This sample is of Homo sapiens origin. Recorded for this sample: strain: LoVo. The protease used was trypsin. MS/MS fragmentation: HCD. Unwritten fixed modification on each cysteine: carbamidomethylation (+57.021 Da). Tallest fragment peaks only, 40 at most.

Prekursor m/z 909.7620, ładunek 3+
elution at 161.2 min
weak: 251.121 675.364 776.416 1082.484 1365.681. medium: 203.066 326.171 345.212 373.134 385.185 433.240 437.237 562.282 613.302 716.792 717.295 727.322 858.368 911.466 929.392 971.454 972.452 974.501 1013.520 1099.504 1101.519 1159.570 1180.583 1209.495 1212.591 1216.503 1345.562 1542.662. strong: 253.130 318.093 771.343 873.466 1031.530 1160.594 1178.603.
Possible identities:
* SDDMFTFHGPGK(+43.01)SVFGTPTLETANK (prob. 0.70)
* (+43.01)-SDDMFTFHGPGKSVFGTPTLETANK (prob. 0.20)
Positional isomers that this scan does not fully resolve.
Protein: E3 SUMO-protein ligase RanBP2 (RANBP2, P49792)
Protein positions: 1128-1152
Observed mass: 2726.264 Da
Fragment assignments for the leading candidate: y4+ at 433.240; y5+ at 562.282; y6+ at 675.364; y7+ at 776.416; y8+ at 873.466; y8++ at 437.237; y10+ at 1031.530; y11+ at 1178.603; b2+ at 203.066; b3+ at 318.093; y10-H2O+ at 1013.520; y11-H2O+ at 1160.594; b12-H2O+ at 1345.562; b13-NH3++ at 717.295